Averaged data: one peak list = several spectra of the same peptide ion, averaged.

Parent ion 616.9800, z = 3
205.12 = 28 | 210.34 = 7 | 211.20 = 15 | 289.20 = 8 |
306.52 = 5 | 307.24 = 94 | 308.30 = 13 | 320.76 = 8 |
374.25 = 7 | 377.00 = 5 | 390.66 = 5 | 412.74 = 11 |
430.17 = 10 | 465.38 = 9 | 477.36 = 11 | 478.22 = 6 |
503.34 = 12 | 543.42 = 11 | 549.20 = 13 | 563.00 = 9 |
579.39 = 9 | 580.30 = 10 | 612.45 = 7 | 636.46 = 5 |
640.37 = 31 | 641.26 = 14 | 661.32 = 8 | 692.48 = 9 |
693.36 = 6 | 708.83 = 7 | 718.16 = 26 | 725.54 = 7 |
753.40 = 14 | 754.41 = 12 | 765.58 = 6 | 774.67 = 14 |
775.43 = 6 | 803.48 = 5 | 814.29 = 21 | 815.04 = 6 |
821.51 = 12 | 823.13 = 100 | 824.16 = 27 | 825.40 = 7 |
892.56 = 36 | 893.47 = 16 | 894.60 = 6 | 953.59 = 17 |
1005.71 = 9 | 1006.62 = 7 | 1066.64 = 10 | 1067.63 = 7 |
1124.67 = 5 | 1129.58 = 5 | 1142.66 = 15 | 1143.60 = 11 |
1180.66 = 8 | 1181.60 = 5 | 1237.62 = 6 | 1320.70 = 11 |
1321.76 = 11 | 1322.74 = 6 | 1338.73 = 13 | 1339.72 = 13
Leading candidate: GM[Oxidation]PLYEHIAEL[Label:13C(6)]NGTPGK (99%)
Chemical formula: C75[13C]6H127N21O26S; Monoisotopic mass: 1847.9183 Da; Intensity explained: 39%; Cleavages seen: 9 of 16; Order not shown by the fragments: G1-M2, L11-K17
Matched peaks:
ion	m/z
b2	205.12
y10(2+)	503.34
y15(3+)	549.20
y11-H2O(2+)	563.00
b10(2+)	579.39
y12(2+)	636.46
y7	692.48
y13(2+)	718.16
y14-H2O(2+)	765.58
y14(2+)	774.67
y8-H2O	803.48
y8	821.51
y15(2+)	823.13
y9	892.56
y9+i	893.47
y10	1005.71
y11-H2O	1124.67
y11	1142.66
y11+i	1143.60

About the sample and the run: The sample was obtained from Escherichia coli. MS/MS fragmentation: HCD. The fragment scans are low resolution (about ±0.5 m/z).